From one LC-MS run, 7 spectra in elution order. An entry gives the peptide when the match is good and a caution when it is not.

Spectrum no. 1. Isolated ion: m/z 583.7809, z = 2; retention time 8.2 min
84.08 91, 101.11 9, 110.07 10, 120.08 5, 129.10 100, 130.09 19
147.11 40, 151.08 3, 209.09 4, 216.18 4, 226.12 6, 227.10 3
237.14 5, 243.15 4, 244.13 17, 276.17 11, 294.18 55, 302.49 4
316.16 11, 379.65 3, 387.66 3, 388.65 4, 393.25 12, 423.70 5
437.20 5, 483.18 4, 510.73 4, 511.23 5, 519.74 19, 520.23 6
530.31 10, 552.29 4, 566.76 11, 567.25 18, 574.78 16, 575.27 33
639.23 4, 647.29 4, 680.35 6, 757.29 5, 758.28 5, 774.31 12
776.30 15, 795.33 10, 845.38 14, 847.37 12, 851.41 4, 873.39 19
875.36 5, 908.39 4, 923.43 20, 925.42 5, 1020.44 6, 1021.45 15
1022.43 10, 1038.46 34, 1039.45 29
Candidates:
- KDNEQHVFK, carrying a sodium ion in place of a proton (+21.982 Da) at an undetermined site 90%
Marked peaks:
147.11: y1
294.18: y2
393.25: y3
530.31: y4
923.43: y7
1038.46: y8
519.74: y8^2
244.13: b2
774.31: b6
387.66: b6^2
873.39: b7
437.20: b7^2
1020.44: b8
510.73: b8^2
129.10: y1-H2O
130.09: y1-NH3
276.17: y2-H2O
1021.45: y8-NH3
226.12: b2-H2O
227.10: b2-NH3
757.29: b6-NH3
101.11: a1
845.38: a7
574.78: p-H2O^2
575.27: p-NH3^2
237.14: int HV
84.08: imm. K-NH3
110.07: imm. H
120.08: imm. F
511.23: b8^2 13C

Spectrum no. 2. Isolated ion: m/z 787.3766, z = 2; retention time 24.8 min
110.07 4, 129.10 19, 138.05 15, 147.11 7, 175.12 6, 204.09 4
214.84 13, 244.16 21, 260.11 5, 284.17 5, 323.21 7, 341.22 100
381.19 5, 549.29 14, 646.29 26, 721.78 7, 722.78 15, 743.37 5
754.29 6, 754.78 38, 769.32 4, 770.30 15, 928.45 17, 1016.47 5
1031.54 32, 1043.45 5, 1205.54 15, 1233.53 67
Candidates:
- ITC(cam)RN(deam)GQWSEPPK 90%
PTMs: carbamidomethylation on C3 and deamidation on N5
Marked peaks:
147.11: y1
244.16: y2
341.22: y3
743.37: y6
928.45: y8
646.29: b5
1233.53: b10
129.10: y1-H2O
323.21: y3-H2O
1205.54: a10

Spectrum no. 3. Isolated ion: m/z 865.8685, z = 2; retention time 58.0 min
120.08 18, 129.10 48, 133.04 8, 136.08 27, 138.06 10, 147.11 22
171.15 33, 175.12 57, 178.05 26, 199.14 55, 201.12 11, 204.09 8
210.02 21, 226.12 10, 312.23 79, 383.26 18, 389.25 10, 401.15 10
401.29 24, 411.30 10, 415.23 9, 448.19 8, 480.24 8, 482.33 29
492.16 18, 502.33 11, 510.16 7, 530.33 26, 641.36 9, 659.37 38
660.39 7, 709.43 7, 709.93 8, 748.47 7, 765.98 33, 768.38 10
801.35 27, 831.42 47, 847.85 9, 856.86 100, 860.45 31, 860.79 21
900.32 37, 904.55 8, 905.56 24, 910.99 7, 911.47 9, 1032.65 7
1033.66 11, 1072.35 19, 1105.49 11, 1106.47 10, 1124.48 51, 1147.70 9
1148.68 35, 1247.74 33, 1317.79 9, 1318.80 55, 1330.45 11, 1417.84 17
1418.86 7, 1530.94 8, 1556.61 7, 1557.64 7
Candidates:
- EYC(cam)GVPGDGDEELLR with a sodium ion in place of a proton (+21.982 Da) (unlocalised) 90%
Marked peaks:
175.12: y1
401.29: y3
530.33: y4
659.37: y5
831.42: y7
801.35: y14^2
510.16: b4
900.32: b8
1072.35: b10
1330.45: b12
1556.61: b14
641.36: y5-H2O
1105.49: y10-NH3
492.16: b4-H2O
856.86: p-H2O^2
133.04: imm. C(cam)
136.08: imm. Y

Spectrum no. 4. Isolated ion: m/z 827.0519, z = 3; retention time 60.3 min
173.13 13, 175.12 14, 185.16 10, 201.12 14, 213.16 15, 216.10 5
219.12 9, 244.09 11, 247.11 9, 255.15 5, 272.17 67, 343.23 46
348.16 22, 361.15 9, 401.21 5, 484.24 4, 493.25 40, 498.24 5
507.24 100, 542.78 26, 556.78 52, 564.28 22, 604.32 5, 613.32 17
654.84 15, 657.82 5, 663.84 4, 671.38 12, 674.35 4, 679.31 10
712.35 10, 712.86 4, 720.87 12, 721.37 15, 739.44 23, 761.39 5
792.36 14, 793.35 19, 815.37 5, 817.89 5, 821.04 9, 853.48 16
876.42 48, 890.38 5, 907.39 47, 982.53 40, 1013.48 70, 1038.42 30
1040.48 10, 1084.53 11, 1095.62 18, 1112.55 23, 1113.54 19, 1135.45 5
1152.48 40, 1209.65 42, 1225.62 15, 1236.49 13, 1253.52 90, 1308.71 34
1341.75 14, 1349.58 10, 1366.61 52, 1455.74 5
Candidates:
- DQTIRFDHVITNMNNN(deam)YEPR as its M+1 isotope 90%
PTMs: deamidation on N16
Marked peaks:
175.12: y1
272.17: y2
401.21: y3
564.28: y4
679.31: y5
793.35: y6
907.39: y7
1038.42: y8
1152.48: y9
1253.52: y10
1366.61: y11
244.09: b2
761.39: b6
876.42: b7
1013.48: b8
507.24: b8^2
1112.55: b9
556.78: b9^2
1225.62: b10
613.32: b10^2
663.84: b11^2
720.87: b12^2
255.15: y2-NH3
890.38: y7-NH3
1135.45: y9-NH3
1236.49: y10-NH3
1349.58: y11-NH3
498.24: b8-H2O^2
604.32: b10-H2O^2
654.84: b11-H2O^2
712.35: b12-NH3^2
216.10: a2
821.04: p-NH3^3
185.16: int VI-CO
213.16: int VI
721.37: b12^2 13C

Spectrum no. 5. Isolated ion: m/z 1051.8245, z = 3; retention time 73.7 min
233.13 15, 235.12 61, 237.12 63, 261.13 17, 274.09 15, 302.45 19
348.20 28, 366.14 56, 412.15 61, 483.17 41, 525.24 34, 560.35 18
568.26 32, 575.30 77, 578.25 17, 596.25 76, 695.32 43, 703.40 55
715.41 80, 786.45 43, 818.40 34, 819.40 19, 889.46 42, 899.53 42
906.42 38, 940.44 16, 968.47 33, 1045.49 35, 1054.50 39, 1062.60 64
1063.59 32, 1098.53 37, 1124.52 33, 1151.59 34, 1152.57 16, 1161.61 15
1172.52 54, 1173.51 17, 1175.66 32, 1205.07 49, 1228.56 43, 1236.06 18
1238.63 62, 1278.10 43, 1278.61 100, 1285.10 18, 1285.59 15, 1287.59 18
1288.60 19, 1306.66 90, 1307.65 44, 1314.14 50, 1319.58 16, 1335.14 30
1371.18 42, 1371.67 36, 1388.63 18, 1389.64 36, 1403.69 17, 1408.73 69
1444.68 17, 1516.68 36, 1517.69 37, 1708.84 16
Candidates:
- TYM(ox)LAFDVN(deam)DEKNWGLSVYADKPETTK as its M+1 isotope 65%
- TYM(ox)LAFDVNDEKN(deam)WGLSVYADKPETTK as its M+1 isotope 15%
- TYM(ox)LAFDVN(deam)DEKN(deam)WGLSVYADKPETTK 5%
- something else 15%
Deamidation and a 13C precursor both add about 1 Da.
Marked peaks, assuming the first:
575.30: y5
703.40: y6
889.46: y8
1151.59: y10
1238.63: y11
1408.73: y13
1708.84: y15
1098.53: y19^2
1371.18: y24^2
1444.68: y25^2
412.15: b3
525.24: b4
1517.69: y26-NH3^2
237.12: a2
1045.49: p-H2O^3

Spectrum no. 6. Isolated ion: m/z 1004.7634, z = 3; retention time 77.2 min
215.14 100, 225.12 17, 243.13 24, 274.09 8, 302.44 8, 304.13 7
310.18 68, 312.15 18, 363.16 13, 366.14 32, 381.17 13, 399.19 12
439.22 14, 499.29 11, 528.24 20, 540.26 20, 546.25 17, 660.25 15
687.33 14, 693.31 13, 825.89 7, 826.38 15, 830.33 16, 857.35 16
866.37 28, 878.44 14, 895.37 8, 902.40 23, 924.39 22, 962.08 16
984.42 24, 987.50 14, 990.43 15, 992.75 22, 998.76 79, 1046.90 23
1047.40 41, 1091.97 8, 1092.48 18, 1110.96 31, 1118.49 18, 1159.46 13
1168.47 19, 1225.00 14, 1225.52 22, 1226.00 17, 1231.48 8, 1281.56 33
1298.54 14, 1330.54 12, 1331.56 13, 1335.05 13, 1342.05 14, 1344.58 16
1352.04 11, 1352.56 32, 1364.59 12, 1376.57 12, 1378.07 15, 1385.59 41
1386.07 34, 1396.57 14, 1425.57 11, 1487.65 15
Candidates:
- ELSSFIDKGQELC(cam)ADYSENTFTEYK and a calcium ion in place of two protons (+37.947 Da), position not fixed by the fragments 90%
Marked peaks:
310.18: y2
439.22: y3
540.26: y4
687.33: y5
902.40: y7
1118.49: y9
1281.56: y10
1396.57: y11
1046.90: y17^2
1110.96: y18^2
1168.47: y19^2
1225.00: y20^2
1298.54: y21^2
1342.05: y22^2
1385.59: y23^2
243.13: b2
693.31: b12^2
866.37: b15^2
1352.04: b23^2
1159.46: y19-H2O^2
1376.57: y23-H2O^2
225.12: b2-H2O
312.15: b3-H2O
399.19: b4-H2O
546.25: b5-H2O
857.35: b15-H2O^2
1047.40: b18-NH3^2
215.14: a2
998.76: p-H2O^3
363.16: int NTF

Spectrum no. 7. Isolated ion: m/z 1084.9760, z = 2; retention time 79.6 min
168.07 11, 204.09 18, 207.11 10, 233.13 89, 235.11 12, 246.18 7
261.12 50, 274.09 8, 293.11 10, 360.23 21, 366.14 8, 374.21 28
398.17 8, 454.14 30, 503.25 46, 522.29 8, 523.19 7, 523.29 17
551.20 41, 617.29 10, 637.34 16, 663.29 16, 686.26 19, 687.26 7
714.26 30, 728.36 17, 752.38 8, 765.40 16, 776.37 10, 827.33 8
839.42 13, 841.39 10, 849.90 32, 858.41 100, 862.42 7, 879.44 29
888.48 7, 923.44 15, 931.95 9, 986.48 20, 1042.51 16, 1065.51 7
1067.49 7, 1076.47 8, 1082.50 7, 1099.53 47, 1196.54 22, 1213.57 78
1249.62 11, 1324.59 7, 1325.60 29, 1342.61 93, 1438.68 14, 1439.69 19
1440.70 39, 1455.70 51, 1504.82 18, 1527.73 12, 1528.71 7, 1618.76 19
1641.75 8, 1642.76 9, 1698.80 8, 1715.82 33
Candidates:
- C(pyrocam)YFPYLENGYNQNYGRK 75%
- something else 25%
Marked peaks:
360.23: y3
637.34: y5
765.40: y6
879.44: y7
1042.51: y8
1099.53: y9
1213.57: y10
1342.61: y11
1455.70: y12
728.36: y12^2
1618.76: y13
1715.82: y14
858.41: y14^2
931.95: y15^2
454.14: b3
551.20: b4
714.26: b5
862.42: y7-NH3
1082.50: y9-NH3
1196.54: y10-NH3
1324.59: y11-H2O
1325.60: y11-NH3
1438.68: y12-NH3
1698.80: y14-NH3
849.90: y14-NH3^2
923.44: y15-NH3^2
686.26: a5
1076.47: p-NH3^2
233.13: int PY-CO
261.12: int PY
374.21: int PYL
503.25: int PYLE
617.29: int PYLEN
1439.69: y12-NH3 13C

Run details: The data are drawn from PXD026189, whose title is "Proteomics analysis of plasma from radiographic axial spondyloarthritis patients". The sample is from Homo sapiens. Recorded for this sample: material: depleted plasma; time: baseline; treatment: none (pre-treatment); clinical group: axial spondyloarthritis, non-responder. Proteolysis was carried out with trypsin. MS/MS acquired on Q Exactive HF.